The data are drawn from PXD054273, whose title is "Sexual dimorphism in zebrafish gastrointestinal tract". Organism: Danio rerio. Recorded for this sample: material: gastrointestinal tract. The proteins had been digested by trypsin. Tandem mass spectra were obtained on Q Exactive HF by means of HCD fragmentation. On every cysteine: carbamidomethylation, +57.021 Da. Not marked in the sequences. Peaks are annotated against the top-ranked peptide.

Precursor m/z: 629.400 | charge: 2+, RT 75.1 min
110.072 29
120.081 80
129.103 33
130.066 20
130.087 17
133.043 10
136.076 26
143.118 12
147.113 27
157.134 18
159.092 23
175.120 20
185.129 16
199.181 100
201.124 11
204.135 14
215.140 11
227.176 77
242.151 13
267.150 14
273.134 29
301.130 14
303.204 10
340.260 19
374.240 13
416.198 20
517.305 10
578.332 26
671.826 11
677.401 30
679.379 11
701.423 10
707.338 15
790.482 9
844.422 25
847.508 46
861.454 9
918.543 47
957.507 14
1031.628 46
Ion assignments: 120.08 immonium F; 129.10 y1-H2O; 130.09 y1-NH3; 147.11 y1; 157.13 internal-LA-CO; 185.13 internal-LA; 199.18 a2; 204.14 y2; 227.18 b2; 242.15 internal-LAG; 303.20 y3; 340.26 b3; 374.24 y4; 578.33 y6; 677.40 y7; 790.48 y8; 847.51 y9; 918.54 y10; 1031.63 y11
Candidates, best first:
- LILAGIVGFAVGK, probability 99%
Molecular formula: C61H104N14O14 | Matched intensity: 65% | Cleavages seen: 10 of 12 | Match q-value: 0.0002 | Source protein: OCIA domain-containing 2 (ociad2, Q5RHX2) | Location: 89-101 | Species: Danio rerio | Order not shown by the fragments: G8-F9